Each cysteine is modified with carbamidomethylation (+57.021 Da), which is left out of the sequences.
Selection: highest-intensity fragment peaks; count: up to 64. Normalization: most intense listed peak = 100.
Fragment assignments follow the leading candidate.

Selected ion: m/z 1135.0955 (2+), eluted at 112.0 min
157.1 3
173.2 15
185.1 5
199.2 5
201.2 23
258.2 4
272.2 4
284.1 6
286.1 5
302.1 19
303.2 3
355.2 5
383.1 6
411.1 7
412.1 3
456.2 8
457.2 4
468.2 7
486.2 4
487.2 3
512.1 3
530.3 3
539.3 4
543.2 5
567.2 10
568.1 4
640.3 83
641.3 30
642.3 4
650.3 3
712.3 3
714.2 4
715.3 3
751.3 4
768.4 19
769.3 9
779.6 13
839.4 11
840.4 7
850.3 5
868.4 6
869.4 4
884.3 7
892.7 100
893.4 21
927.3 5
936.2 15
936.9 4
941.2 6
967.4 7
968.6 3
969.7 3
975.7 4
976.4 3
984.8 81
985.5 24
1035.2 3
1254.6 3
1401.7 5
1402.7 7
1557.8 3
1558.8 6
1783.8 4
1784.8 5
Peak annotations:
892.7,y_17^2+
640.3,y_6
984.8,y_19^2+
641.3,y_6 isotope
201.2,b_2
302.1,b_3
768.4,y_7
936.2,y_18^2+
173.2,a_2
779.6,y_15^2+
839.4,y_8
769.3,b_8
456.2,y_4
967.4,y_9
1402.7,a_14
468.2,b_5-H2O
868.4,b_9
284.1,b_3-H2O
1401.7,y_13
850.3,b_9-H2O
543.2,y_5
486.2,b_5
869.4,b_9 isotope
272.2,y_2
1783.8,y_17
1557.8,y_15
968.6,y_9 isotope
157.1,y_1-H2O
1254.6,y_12
712.3,b_7
Top hit: TVTPSPEGVFSSLQAKPSPSPR (99%)
Modified residues: none; Calculated monoisotopic mass: 2268.1750 Da; Intensity explained: 73%; Bonds covered: 15 of 21

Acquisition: The proteins were cleaved with trypsin. MS/MS fragmentation: HCD. Fragment m/z values are accurate only to about 0.5.